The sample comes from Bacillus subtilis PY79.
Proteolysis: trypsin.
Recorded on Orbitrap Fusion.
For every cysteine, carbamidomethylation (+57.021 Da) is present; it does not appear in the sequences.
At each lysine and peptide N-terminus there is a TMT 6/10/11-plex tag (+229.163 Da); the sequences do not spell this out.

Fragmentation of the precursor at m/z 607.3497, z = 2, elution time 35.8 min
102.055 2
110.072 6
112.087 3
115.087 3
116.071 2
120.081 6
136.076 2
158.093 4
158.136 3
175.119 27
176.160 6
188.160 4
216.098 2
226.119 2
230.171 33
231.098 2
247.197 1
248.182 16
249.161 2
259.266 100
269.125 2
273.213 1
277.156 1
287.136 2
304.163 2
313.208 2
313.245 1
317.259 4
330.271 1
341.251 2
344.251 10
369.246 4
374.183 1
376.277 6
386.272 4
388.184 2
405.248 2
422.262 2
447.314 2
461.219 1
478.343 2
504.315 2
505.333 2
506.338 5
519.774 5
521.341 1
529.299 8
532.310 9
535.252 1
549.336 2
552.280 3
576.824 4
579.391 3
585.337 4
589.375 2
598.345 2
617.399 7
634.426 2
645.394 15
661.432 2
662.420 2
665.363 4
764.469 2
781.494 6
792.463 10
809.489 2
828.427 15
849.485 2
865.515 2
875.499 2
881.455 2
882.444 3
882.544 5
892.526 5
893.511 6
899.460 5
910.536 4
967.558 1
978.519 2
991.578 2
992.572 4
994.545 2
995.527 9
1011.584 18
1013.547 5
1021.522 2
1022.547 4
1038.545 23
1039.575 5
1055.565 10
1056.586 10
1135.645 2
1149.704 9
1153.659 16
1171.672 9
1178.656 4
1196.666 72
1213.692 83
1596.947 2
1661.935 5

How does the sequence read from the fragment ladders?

The precursor at m/z 607.3497 with charge 2+ has a neutral mass of 1212.685 Da.

Stepping through the y ions from the C-terminus, beginning from water plus a proton (19.018):
y1 175.119: +156.101 = R
y2 304.163: +129.044 = E
y4 552.280: +248.117 = a mass that would fit F + T
y5 665.363: +113.083 = L/I
y6 828.427: +163.064 = Y
Last y -> MH+ (whole peptide): 385.27 = R with the terminal +229.16

b series (read from the N-terminus; start 1.007, a proton):
b1 386.272: +385.265 = R with the terminal +229.16
b2 549.336: +163.064 = Y
b3 662.420: +113.084 = L/I
b4 809.489: +147.069 = F
b5 910.536: +101.047 = T
b6 1039.575: +129.039 = E
Taking water and the last b ion from MH+ leaves 156.11 = R

Assigned peptide RYIFTER, theoretical mass 1212.682 Da. The masses do not tell L from I, so that choice is not read from the ladders.

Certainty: almost certain
Fragment annotation:
102.06 → E immonium
112.09 → R-NH3 immonium
120.08 → F immonium
136.08 → Y immonium
158.09 → y1-NH3
175.12 → y1
230.17 → tag ion
287.14 → y2-NH3
304.16 → y2
386.27 → b1
388.18 → y3-NH3
405.25 → b4++
521.34 → a2
532.31 → b2-NH3
535.25 → y4-NH3
549.34 → b2
552.28 → y4
598.35 → precursor-H2O++
634.43 → a3
645.39 → b3-NH3
662.42 → b3
665.36 → y5
781.49 → a4
792.46 → b4-NH3
809.49 → b4
828.43 → y6
882.54 → a5
892.53 → b5-H2O
893.51 → b5-NH3
910.54 → b5
1011.58 → a6
1022.55 → b6-NH3
1039.58 → b6
1213.69 → precursor